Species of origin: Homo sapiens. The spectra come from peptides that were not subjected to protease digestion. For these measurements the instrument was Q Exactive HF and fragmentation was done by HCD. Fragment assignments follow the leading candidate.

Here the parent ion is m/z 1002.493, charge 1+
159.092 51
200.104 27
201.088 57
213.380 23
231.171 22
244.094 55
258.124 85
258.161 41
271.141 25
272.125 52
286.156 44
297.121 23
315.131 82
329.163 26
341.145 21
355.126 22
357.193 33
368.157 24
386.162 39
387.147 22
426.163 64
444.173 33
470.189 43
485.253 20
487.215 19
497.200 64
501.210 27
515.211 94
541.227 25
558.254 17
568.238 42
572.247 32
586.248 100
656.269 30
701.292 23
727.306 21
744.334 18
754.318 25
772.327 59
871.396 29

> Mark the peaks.
imm. W 159.092
internal GAA 200.104
b2 201.088
y2 231.171
internal ADG 244.094
internal AW 258.124
internal WV-CO 258.161
b3 272.125
internal WV 286.156
internal ADGA 315.131
internal AAW 329.163
internal AWV 357.193
b4 387.147
b5-H2O 426.163
b5 444.173
a6 487.215
b6-H2O 497.200
b6 515.211
a7 558.254
b7-H2O 568.238
b7 586.248
a8 744.334
b8-H2O 754.318
b8 772.327
b9 871.396

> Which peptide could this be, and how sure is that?
AEADGAAWVL
Estimated confidence: 0.99